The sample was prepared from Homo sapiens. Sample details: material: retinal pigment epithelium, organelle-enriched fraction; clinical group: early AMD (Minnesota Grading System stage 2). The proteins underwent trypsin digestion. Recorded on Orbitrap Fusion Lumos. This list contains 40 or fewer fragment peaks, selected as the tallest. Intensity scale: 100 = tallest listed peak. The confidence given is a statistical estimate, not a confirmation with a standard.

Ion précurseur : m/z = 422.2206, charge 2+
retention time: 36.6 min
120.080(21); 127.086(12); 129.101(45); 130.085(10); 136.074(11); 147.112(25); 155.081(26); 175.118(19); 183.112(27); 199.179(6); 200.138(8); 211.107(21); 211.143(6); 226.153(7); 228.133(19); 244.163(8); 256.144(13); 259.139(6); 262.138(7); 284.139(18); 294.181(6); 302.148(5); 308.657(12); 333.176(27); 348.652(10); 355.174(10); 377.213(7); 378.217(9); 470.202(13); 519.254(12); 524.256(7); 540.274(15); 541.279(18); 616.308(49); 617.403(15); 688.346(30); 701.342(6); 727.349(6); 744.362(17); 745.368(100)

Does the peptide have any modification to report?
No, nothing to report.

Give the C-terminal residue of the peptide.
Lysine, K.

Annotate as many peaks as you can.
147.112 = y1 +K, 262.138 = y2 +D, 333.176 = y3 +A, 519.254 = y4 +W, 616.308 = y5 +P, 308.657 = y5 2+, 228.133 = b2 +LN, 129.101 = y1-H2O, 130.085 = y1-NH3, 211.107 = b2-NH3, 200.138 = a2, 355.174 = int PWA, 470.202 = int PWAD

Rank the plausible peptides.
  LNPWADK (99%)

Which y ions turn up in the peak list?
y1, y2, y3, y4 and y5.